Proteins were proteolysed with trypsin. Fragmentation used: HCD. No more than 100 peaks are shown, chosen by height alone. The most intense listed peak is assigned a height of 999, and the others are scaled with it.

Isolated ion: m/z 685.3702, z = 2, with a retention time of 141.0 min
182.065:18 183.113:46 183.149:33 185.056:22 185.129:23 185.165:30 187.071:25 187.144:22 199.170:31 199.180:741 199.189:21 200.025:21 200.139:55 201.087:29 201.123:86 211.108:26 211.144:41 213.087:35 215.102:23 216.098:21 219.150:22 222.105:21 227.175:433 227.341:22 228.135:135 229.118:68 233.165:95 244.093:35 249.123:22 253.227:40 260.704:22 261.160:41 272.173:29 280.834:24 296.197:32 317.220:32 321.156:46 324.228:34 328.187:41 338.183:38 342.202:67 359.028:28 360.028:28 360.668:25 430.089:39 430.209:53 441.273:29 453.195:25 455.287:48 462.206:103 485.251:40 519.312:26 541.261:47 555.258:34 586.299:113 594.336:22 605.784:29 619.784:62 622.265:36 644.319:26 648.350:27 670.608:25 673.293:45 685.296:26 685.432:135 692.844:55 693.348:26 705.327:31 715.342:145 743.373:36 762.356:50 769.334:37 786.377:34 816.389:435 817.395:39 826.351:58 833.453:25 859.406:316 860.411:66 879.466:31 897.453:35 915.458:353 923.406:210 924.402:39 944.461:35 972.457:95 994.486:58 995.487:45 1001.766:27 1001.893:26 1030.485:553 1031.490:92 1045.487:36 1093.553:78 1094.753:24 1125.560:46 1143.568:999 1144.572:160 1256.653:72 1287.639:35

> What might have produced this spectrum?
IILDVTETFYR
How sure: firm, 99%

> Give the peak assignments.
183.11,int VT-H2O
199.18,a2
201.12,int VT
215.10,int DV
227.18,b2
229.12,int LD
249.12,int TF
321.16,y2-NH3
328.19,int LDV
338.18,y2
342.20,int ILD
441.27,int ILDV
455.29,b4
485.25,y3
586.30,y4
715.34,y5
816.39,y6
817.40,y6 iso1
897.45,y7-H2O
915.46,y7
1030.49,y8
1031.49,y8 iso1
1125.56,y9-H2O
1143.57,y9
1144.57,y9 iso1
1256.65,y10

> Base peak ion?
m/z: 1143.568 | Ion: y9 | Description: the last 9 residues (LDVTETFYR), charge 1+